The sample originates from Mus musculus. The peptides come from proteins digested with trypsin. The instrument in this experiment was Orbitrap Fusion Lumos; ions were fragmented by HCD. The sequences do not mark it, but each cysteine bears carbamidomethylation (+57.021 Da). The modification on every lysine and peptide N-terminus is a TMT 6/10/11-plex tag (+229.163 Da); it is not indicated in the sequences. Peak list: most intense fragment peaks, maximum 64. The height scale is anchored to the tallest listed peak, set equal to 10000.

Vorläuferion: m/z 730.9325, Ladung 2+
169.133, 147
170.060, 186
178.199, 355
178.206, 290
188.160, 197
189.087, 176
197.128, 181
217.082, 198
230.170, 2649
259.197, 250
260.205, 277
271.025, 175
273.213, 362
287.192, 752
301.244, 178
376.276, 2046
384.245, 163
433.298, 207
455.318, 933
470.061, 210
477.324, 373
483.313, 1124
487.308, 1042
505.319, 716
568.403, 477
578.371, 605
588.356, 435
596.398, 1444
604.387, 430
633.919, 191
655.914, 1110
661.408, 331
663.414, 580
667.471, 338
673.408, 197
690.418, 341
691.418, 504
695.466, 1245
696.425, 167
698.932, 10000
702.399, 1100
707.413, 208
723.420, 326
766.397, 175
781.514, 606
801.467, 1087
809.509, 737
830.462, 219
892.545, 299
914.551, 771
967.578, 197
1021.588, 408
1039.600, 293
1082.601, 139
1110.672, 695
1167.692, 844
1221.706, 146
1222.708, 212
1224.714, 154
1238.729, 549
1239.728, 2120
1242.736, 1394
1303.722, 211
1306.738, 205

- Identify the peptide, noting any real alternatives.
    GPVLVNM(ox)EK 99%

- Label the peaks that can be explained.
  y1 +K (376.276), y2 +E (505.319), y4 +NM(ox) (766.397), b1 +G (287.192), b2 +P (384.245), b3 +V (483.313), b4 +L (596.398), b5 +V (695.466), b6 +N (809.509), y2-H2O (487.308), y3-CH4SO (588.356), y4-CH4SO (702.399), y5-CH4SO (801.467), y6-CH4SO (914.551), y8-CH4SO (1110.672), b7-CH4SO (892.545), b8-CH4SO (1021.588), a1 (259.197), a3 (455.318), a4 (568.403), a5 (667.471), a6 (781.514), p-CH4SO 2+ (698.932), tag ion (230.170)